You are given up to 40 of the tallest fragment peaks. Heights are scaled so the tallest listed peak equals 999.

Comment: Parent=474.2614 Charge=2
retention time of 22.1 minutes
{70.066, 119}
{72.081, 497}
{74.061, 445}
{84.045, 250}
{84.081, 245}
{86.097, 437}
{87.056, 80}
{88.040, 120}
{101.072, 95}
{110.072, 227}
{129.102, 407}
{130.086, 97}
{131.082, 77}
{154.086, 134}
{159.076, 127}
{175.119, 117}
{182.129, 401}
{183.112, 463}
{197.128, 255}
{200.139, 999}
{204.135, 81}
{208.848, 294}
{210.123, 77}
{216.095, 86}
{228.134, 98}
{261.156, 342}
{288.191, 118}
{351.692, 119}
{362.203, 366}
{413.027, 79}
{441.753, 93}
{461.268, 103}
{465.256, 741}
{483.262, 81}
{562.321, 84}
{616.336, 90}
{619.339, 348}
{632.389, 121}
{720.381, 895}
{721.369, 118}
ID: QVTGTVTGGK
Confidence: firm
Alternatives: none close
PTMs: none
Chemical formula: C39H70N12O15
Precursor error: -0.1 ppm
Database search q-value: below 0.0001
Species: Amycolatopsis mediterranei
Neutral mass: 946.508 Da
Order not shown by the fragments: Q1-V2, G9-K10
Annotation:
204.135  y2
261.156  y3
362.203  y4
461.268  y5
562.321  y6
619.339  y7
720.381  y8
228.134  b2
129.102  y1-H2O
130.086  y1-NH3
351.692  y8-H2O++
210.123  b2-H2O
101.072  a1
200.139  a2
465.256  p-H2O++
131.082  internal-TG-CO
159.076  internal-TG
72.081  imm. V
74.061  imm. T
84.045  imm. Q-NH3
84.081  imm. K-NH3

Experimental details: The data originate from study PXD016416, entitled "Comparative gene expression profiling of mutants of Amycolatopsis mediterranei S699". The specimen is from Amycolatopsis mediterranei S699. Peptides were generated by digestion with trypsin. Acquired on Q Exactive.